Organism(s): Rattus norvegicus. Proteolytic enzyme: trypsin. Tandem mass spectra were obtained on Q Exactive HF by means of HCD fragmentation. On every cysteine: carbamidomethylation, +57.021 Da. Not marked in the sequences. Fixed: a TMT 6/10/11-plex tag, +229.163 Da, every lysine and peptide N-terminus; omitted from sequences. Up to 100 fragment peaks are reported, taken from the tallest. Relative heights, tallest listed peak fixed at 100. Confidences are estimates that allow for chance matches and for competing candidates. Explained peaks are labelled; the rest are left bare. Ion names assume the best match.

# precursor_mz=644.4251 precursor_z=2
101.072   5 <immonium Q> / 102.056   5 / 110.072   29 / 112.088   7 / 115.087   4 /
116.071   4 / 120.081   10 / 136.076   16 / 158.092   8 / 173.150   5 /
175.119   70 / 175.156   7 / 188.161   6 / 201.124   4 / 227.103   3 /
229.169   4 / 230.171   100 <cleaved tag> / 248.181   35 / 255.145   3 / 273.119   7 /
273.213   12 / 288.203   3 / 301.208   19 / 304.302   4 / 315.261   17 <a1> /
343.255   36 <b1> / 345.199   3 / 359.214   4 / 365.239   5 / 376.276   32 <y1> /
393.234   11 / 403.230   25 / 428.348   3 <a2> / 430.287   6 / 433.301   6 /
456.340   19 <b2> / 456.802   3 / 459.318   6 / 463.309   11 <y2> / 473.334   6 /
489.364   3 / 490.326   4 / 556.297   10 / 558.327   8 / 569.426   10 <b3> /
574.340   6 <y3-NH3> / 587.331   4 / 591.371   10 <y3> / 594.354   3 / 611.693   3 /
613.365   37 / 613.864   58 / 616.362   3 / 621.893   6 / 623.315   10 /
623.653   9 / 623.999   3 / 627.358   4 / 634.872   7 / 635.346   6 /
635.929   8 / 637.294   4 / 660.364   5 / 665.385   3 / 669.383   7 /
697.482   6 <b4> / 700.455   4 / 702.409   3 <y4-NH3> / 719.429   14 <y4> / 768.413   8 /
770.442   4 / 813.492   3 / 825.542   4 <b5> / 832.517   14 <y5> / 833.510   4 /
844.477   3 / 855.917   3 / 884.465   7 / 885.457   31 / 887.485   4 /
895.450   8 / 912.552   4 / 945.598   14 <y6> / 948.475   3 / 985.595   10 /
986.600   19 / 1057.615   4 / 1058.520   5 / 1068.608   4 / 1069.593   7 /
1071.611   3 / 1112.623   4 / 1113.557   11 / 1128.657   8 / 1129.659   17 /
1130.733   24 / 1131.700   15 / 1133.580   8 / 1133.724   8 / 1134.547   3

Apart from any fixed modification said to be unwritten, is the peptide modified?
No, there is none to report.

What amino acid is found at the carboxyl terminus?
K, lysine.

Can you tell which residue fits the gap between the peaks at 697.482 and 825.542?
Peak-to-peak difference 128.060; matches glutamine (Q), residue mass 128.059.

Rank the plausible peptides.
LLLQQSK (confidence 99%)
Likely also present: YYLTDIDR, 2+, precursor 644.34. Ions: y1 175.119, y3 403.230, b2 556.297, b3 669.383, b5 885.457, y7 895.450